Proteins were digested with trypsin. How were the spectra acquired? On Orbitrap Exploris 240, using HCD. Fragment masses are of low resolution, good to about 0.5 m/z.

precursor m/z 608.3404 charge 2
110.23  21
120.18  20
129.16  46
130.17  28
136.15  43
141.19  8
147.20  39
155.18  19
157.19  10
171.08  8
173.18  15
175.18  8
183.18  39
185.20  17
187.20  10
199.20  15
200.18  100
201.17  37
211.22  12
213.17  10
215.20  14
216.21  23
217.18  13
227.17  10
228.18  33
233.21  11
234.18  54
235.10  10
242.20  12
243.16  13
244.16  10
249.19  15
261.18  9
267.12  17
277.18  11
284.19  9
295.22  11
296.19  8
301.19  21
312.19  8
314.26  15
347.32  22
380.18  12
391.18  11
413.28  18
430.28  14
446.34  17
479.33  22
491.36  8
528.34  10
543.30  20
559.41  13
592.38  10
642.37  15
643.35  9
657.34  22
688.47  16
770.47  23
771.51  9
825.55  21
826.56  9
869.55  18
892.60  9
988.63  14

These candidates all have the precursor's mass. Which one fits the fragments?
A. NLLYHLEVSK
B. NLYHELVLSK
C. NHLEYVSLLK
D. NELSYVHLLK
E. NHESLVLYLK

B, that is, NLYHELVLSK.

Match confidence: very high, 99%
Peak identities: 147.20 (y1+ +K); 234.18 (y2+ +S); 347.32 (y3+ +L); 446.34 (y4+ +V); 559.41 (y5+ +L); 688.47 (y6+ +E); 825.55 (y7+ +H); 413.28 (y7++); 988.63 (y8+ +Y); 228.18 (b2+ +NL); 391.18 (b3+ +Y); 528.34 (b4+ +H); 657.34 (b5+ +E); 770.47 (b6+ +L); 869.55 (b7+ +V); 129.16 (y1-H2O+); 216.21 (y2-H2O+); 211.22 (b2-NH3+); 200.18 (a2+); 110.23 (immonium H); 136.15 (immonium Y); 771.51 (b6+ isotope); 826.56 (y7+ isotope)